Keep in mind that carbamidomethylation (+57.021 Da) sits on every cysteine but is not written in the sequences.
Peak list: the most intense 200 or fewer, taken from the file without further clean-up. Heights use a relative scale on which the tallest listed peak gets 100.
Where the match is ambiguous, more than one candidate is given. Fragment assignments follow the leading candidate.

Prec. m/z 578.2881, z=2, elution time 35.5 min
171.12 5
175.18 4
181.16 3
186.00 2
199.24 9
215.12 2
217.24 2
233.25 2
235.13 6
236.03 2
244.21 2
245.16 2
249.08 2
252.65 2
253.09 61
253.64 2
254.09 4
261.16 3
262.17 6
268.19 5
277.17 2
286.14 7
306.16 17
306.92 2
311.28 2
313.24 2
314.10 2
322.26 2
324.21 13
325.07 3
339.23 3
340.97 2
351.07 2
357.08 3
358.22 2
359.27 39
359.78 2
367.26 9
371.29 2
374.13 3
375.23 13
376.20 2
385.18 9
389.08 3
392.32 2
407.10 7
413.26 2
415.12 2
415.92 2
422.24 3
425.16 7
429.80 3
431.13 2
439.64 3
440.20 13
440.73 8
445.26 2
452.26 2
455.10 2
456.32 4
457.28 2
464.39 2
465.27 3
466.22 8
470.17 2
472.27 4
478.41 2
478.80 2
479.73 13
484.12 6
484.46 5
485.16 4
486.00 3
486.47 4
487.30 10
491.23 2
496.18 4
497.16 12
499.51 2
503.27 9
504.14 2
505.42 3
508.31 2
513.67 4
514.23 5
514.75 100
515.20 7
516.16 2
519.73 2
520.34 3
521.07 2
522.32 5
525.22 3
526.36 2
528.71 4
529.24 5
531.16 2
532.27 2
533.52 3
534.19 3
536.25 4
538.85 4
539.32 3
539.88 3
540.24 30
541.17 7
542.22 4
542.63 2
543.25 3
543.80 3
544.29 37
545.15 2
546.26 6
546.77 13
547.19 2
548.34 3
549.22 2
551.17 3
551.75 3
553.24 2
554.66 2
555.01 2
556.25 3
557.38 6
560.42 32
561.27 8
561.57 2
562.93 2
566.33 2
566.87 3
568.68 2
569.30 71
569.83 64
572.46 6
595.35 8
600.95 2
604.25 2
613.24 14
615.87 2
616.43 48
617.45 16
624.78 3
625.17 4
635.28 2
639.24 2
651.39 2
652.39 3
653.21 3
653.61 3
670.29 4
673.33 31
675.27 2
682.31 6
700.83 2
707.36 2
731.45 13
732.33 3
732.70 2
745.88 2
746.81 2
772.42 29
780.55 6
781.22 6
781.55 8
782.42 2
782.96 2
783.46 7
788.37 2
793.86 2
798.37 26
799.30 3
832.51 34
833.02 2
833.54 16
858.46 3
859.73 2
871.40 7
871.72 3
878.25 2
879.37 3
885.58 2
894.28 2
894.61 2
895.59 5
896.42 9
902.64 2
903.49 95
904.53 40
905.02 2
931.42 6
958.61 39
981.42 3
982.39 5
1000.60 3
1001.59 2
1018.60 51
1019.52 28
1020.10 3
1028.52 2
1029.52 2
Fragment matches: 175.18: y1; 235.13: b2-H2O; 244.21: y2-H2O; 253.09: b2; 262.17: y2; 306.16: b3-H2O; 324.21: b3; 375.23: y3; 376.20: y3 M+1; 425.16: b4; 503.27: y4; 504.14: y4 M+1; 540.24: b5; 541.17: b5 M+1; 569.30: p-H2O^2; 616.43: y5; 617.45: y5 M+1; 731.45: y6; 732.33: y6 M+1; 832.51: y7; 903.49: y8; 904.53: y8 M+1; 981.42: b9; 1000.60: y9-H2O; 1001.59: y9-H2O M+1; 1018.60: y9; 1019.52: y9 M+1
Best hit: HDATDLQLSR
P(correct): 0.99
Mods: none
Chemical formula: C47H78N16O18
Source protein: Sodium/calcium exchanger membrane region domain-containing protein (AB1Y20_019831, A0AB34JSY1)
Position in protein: 218-227
Stretches of unproven order: none

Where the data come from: The sample is from Prymnesium parvum. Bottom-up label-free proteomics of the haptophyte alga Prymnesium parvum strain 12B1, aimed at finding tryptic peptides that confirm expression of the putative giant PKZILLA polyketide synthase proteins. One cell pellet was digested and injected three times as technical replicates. Sample conditions: strain: 12B1; material: lyophilized cell pellet; extract: tryptic peptides (urea/SDS lysate). The digesting enzyme was trypsin. Fragmentation by CID; spectra measured on Orbitrap Fusion. Fragment tolerance: 0.5 m/z.